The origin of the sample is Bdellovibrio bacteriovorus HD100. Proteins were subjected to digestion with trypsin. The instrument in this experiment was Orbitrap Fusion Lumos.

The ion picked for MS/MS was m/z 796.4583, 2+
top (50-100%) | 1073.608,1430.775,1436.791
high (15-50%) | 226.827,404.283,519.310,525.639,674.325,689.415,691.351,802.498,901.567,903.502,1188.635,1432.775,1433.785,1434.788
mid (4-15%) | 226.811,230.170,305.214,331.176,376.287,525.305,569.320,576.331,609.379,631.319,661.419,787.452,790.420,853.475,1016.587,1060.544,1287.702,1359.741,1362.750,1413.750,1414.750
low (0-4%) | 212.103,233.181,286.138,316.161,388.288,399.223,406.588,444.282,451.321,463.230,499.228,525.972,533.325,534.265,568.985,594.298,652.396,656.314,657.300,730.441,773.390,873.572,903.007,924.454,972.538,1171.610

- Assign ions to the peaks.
  212.10 -> internal PGG; 286.14 -> internal DGI; 305.21 -> cleaved tag; 316.16 -> y3-NH3; 376.29 -> a1; 399.22 -> internal DGIL; 404.28 -> b1; 463.23 -> y4-NH3; 519.31 -> b2; 576.33 -> b3; 594.30 -> y6; 661.42 -> a4; 674.33 -> y7-NH3; 689.42 -> b4; 691.35 -> y7; 773.39 -> y8-NH3; 787.45 -> p-H2O++; 790.42 -> y8; 802.50 -> b5; 873.57 -> a6; 901.57 -> b6; 903.50 -> y9; 1016.59 -> y10; 1073.61 -> y11; 1171.61 -> y12-NH3; 1188.64 -> y12

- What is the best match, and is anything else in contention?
  * (tmtpro)-VDGILVPGGFGTR [secure]

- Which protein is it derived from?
  CTP synthase (pyrG, Q6MPP0), residues 345 to 357.

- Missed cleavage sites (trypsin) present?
  No missed cleavages.

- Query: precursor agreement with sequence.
  Calc. m/z 796.4600, error -2.1 ppm.

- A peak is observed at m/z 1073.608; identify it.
  m/z 1073.608 is y11: the last 11 residues (GILVPGGFGTR), charge 1+.